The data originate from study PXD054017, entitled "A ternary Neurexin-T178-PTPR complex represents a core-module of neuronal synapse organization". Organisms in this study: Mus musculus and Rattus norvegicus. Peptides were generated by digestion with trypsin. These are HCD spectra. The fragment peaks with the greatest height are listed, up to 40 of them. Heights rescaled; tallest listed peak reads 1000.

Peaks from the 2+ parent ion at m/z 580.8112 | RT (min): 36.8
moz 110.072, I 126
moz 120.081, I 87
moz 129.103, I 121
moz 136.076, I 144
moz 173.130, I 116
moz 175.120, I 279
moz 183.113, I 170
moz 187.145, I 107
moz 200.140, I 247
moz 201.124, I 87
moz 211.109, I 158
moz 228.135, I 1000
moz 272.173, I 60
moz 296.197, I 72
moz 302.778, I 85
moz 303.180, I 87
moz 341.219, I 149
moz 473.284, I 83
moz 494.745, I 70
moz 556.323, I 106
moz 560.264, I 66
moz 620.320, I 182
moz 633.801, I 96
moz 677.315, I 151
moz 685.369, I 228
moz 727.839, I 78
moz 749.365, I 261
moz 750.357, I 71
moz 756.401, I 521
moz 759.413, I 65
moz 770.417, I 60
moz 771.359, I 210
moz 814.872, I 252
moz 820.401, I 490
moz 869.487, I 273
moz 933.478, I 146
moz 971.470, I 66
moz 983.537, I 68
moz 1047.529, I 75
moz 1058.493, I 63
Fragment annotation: y1 +R 175.12; y2 +Q 303.18; y4 +AV 473.28; y5 +M[Oxidation] 620.32; y6 +E 749.37; y7 +A 820.40; y8 +I 933.48; y9 +N 1047.53; b2 +IN 228.14; b3 +I 341.22; y5-CH4SO 556.32; y6-CH4SO 685.37; y7-CH4SO 756.40; y8-CH4SO 869.49; y9-CH4SO 983.54; b2-NH3 211.11; a2 200.14
Candidates:
* INIAEM[Oxidation]AVQR: firm, 99%
Modifications: oxidation on M6 | Error: +5.1 ppm | Share of listed intensity explained: 64% | Bond coverage: 8 of 9 | Taxon: Rattus norvegicus